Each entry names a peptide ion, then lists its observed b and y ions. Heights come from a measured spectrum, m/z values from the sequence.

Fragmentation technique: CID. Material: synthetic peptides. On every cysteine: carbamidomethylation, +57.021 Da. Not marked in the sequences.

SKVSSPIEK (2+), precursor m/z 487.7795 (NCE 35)
| 147.113 | 9 | (y1)
| 216.134 | 45 | (b2)
| 245.137 | 2 | (b5 2+)
| 276.155 | 3 | (y2)
| 287.166 | 5 | (y5 2+)
| 315.203 | 16 | (b3)
| 330.682 | 5 | (y6 2+)
| 380.216 | 1 | (y7 2+)
| 389.239 | 1 | (y3)
| 402.235 | 7 | (b4)
| 414.727 | 3 | (b8 2+)
| 444.263 | 19 | (y8 2+)
| 573.324 | 8 | (y5)
| 586.320 | 3 | (b6)
| 660.356 | 100 | (y6)
| 699.404 | 8 | (b7)
| 759.425 | 89 | (y7)
| 828.446 | 40 | (b8)

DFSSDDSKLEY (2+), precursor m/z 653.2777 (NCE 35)
| 263.103 | 14 | (b2)
| 311.124 | 6 | (y2)
| 320.171 | 1 | (y5 2+)
| 350.135 | 7 | (b3)
| 424.208 | 5 | (y3)
| 435.198 | 1 | (y7 2+)
| 437.167 | 1 | (b4)
| 478.714 | 1 | (y8 2+)
| 498.219 | 3 | (b9 2+)
| 522.230 | 8 | (y9 2+)
| 552.194 | 9 | (b5)
| 552.303 | 9 | (y4)
| 562.741 | 44 | (b10 2+)
| 595.764 | 3 | (y10 2+)
| 639.335 | 5 | (y5)
| 667.221 | 3 | (b6)
| 754.253 | 13 | (b7)
| 754.362 | 13 | (y6)
| 869.389 | 11 | (y7)
| 882.348 | 10 | (b8)
| 956.421 | 16 | (y8)
| 995.432 | 29 | (b9)
| 1043.453 | 31 | (y9)
| 1124.474 | 100 | (b10)

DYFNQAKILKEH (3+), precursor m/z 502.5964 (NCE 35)
| 143.063 | 1 | (y2 2+)
| 156.077 | 7 | (y1)
| 207.111 | 1 | (y3 2+)
| 279.098 | 10 | (b2)
| 285.119 | 2 | (y2)
| 320.195 | 2 | (y5 2+)
| 384.242 | 2 | (y6 2+)
| 413.214 | 7 | (y3)
| 419.761 | 5 | (y7 2+)
| 426.166 | 4 | (b3)
| 434.203 | 1 | (b7 2+)
| 483.790 | 28 | (y8 2+)
| 526.298 | 6 | (y4)
| 540.209 | 2 | (b4)
| 540.812 | 21 | (y9 2+)
| 547.287 | 3 | (b9 2+)
| 611.335 | 2 | (b10 2+)
| 614.346 | 100 | (y10 2+)
| 639.382 | 10 | (y5)
| 668.267 | 3 | (b5)
| 675.856 | 7 | (b11 2+)
| 695.878 | 3 | (y11 2+)
| 739.305 | 2 | (b6)
| 767.477 | 1 | (y6)
| 838.515 | 1 | (y7)
| 867.400 | 1 | (b7)
| 966.573 | 1 | (y8)
| 980.484 | 1 | (b8)
| 1080.616 | 1 | (y9)
| 1093.568 | 1 | (b9)
| 1221.663 | 1 | (b10)
| 1227.684 | 1 | (y10)

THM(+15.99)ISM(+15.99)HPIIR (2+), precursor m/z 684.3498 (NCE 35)
| 239.114 | 36 | (b2)
| 288.203 | 6 | (y2)
| 367.154 | 3 | (b6 2+)
| 386.149 | 27 | (b3)
| 401.287 | 7 | (y3)
| 435.237 | 6 | (y7 2+)
| 435.683 | 6 | (b7 2+)
| 484.210 | 2 | (b8 2+)
| 491.779 | 2 | (y8 2+)
| 498.340 | 100 | (y4)
| 499.233 | 31 | (b4)
| 540.752 | 8 | (b9 2+)
| 565.296 | 50 | (y9 2+)
| 597.294 | 15 | (b10 2+)
| 633.826 | 46 | (y10 2+)
| 635.399 | 97 | (y5)
| 733.301 | 7 | (b6)
| 782.434 | 28 | (y6)
| 869.466 | 71 | (y7)
| 870.360 | 68 | (b7)
| 967.412 | 5 | (b8)
| 982.550 | 38 | (y8)
| 1080.496 | 9 | (b9)
| 1129.586 | 65 | (y9)
| 1193.581 | 24 | (b10)

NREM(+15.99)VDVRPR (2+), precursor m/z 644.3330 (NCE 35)
| 271.151 | 2 | (b2)
| 272.172 | 5 | (y2)
| 371.222 | 16 | (y6 2+)
| 400.194 | 4 | (b3)
| 428.273 | 1 | (y3)
| 430.700 | 1 | (b7 2+)
| 508.751 | 1 | (b8 2+)
| 509.261 | 16 | (y8 2+)
| 527.341 | 100 | (y4)
| 547.229 | 2 | (b4)
| 557.277 | 10 | (b9 2+)
| 587.311 | 10 | (y9 2+)
| 741.437 | 1 | (y6)
| 761.325 | 89 | (b6)
| 860.393 | 2 | (b7)
| 888.472 | 4 | (y7)
| 1016.494 | 4 | (b8)
| 1017.515 | 3 | (y8)
| 1113.547 | 1 | (b9)

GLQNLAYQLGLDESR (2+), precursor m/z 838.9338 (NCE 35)
| 262.151 | 6 | (y2)
| 299.171 | 2 | (b3)
| 391.194 | 13 | (y3)
| 395.209 | 1 | (y7 2+)
| 413.214 | 3 | (b4)
| 459.238 | 1 | (y8 2+)
| 506.221 | 45 | (y4)
| 526.298 | 22 | (b5)
| 576.288 | 1 | (y10 2+)
| 597.336 | 23 | (b6)
| 619.305 | 24 | (y5)
| 676.326 | 100 | (y6)
| 753.881 | 19 | (y13 2+)
| 760.399 | 21 | (b7)
| 789.410 | 54 | (y7)
| 888.457 | 19 | (b8)
| 917.469 | 41 | (y8)
| 1001.541 | 48 | (b9)
| 1058.563 | 15 | (b10)
| 1080.532 | 74 | (y9)
| 1151.569 | 69 | (y10)
| 1171.647 | 28 | (b11)
| 1264.653 | 8 | (y11)
| 1286.674 | 9 | (b12)
| 1378.696 | 11 | (y12)
| 1415.717 | 11 | (b13)
| 1502.749 | 4 | (b14)
| 1506.755 | 1 | (y13)

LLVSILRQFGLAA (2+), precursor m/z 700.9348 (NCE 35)
| 227.175 | 7 | (b2)
| 274.176 | 1 | (y3)
| 326.244 | 8 | (b3)
| 331.198 | 2 | (y4)
| 398.276 | 2 | (b7 2+)
| 413.276 | 4 | (b4)
| 438.259 | 2 | (y8 2+)
| 462.305 | 1 | (b8 2+)
| 478.266 | 3 | (y5)
| 526.360 | 10 | (b5)
| 538.317 | 4 | (y10 2+)
| 564.350 | 20 | (b10 2+)
| 620.892 | 60 | (b11 2+)
| 639.444 | 10 | (b6)
| 644.393 | 32 | (y12 2+)
| 656.411 | 100 | (b12 2+)
| 762.426 | 9 | (y7)
| 795.545 | 5 | (b7)
| 875.510 | 32 | (y8)
| 923.604 | 6 | (b8)
| 988.594 | 9 | (y9)
| 1070.672 | 12 | (b9)
| 1075.626 | 10 | (y10)
| 1127.693 | 6 | (b10)
| 1174.694 | 7 | (y11)
| 1240.778 | 4 | (b11)
| 1287.778 | 1 | (y12)
| 1311.815 | 1 | (b12)

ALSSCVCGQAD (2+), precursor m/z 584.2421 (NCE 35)
| 185.128 | 2 | (b2)
| 205.082 | 14 | (y2)
| 272.160 | 6 | (b3)
| 333.140 | 2 | (y3)
| 359.193 | 3 | (b4)
| 390.162 | 28 | (y4)
| 519.223 | 17 | (b5)
| 550.193 | 100 | (y5)
| 618.292 | 72 | (b6)
| 649.261 | 18 | (y6)
| 778.322 | 55 | (b7)
| 809.292 | 7 | (y7)
| 835.344 | 4 | (b8)
| 896.324 | 14 | (y8)
| 963.402 | 53 | (b9)
| 983.356 | 2 | (y9)
| 1034.439 | 12 | (b10)
| 1096.440 | 1 | (y10)

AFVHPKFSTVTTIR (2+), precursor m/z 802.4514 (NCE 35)
| 288.203 | 1 | (y2)
| 318.181 | 1 | (b3)
| 389.227 | 1 | (y7 2+)
| 389.251 | 1 | (y3)
| 414.232 | 1 | (b7 2+)
| 455.240 | 21 | (b4)
| 490.298 | 3 | (y4)
| 508.272 | 1 | (b9 2+)
| 526.809 | 1 | (y9 2+)
| 552.293 | 2 | (b5)
| 575.335 | 8 | (y10 2+)
| 589.367 | 1 | (y5)
| 608.330 | 1 | (b11 2+)
| 643.864 | 17 | (y11 2+)
| 680.388 | 5 | (b6)
| 690.414 | 2 | (y6)
| 693.399 | 6 | (y12 2+)
| 715.396 | 3 | (b13 2+)
| 766.933 | 4 | (y13 2+)
| 777.446 | 7 | (y7)
| 827.456 | 2 | (b7)
| 914.488 | 2 | (b8)
| 924.515 | 11 | (y8)
| 1015.536 | 1 | (b9)
| 1052.610 | 11 | (y9)
| 1114.604 | 2 | (b10)
| 1149.663 | 100 | (y10)
| 1215.652 | 1 | (b11)
| 1286.722 | 4 | (y11)
| 1316.700 | 1 | (b12)
| 1385.790 | 1 | (y12)
| 1429.784 | 5 | (b13)